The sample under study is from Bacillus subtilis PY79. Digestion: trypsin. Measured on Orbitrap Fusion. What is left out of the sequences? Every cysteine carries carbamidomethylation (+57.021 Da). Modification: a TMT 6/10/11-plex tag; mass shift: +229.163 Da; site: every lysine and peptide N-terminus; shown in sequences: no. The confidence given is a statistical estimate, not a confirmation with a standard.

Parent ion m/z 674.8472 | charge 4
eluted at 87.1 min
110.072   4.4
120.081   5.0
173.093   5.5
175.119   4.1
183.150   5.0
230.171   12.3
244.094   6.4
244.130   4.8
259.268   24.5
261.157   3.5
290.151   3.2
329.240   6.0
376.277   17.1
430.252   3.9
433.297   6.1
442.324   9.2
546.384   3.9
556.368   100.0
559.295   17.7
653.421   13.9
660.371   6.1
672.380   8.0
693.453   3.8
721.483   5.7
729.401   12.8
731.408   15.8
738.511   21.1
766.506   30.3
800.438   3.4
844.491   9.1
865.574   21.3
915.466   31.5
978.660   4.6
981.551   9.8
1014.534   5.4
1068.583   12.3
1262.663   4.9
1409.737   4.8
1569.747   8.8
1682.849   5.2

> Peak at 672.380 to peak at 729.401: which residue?
The separation is 57.021, consistent with glycine (G) at residue mass 57.021.

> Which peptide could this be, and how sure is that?
AEELGADVICFGHSHIAGSEVLR (very high, 99%)

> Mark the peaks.
915.466 (b7) | 559.295 (b3) | 731.408 (y7) | 729.401 (b5) | 1068.583 (y10) | 230.171 (tag ion) | 981.551 (y9) | 844.491 (y8) | 672.380 (b4) | 244.094 (internal GAD) | 660.371 (y6) | 1014.534 (b8) | 1682.849 (y15) | 120.081 (Imm-F) | 1262.663 (y12) | 1409.737 (y13) | 110.072 (Imm-H) | 175.119 (y1) | 430.252 (b2) | 800.438 (b6)

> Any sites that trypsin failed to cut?
Missed sites: 0.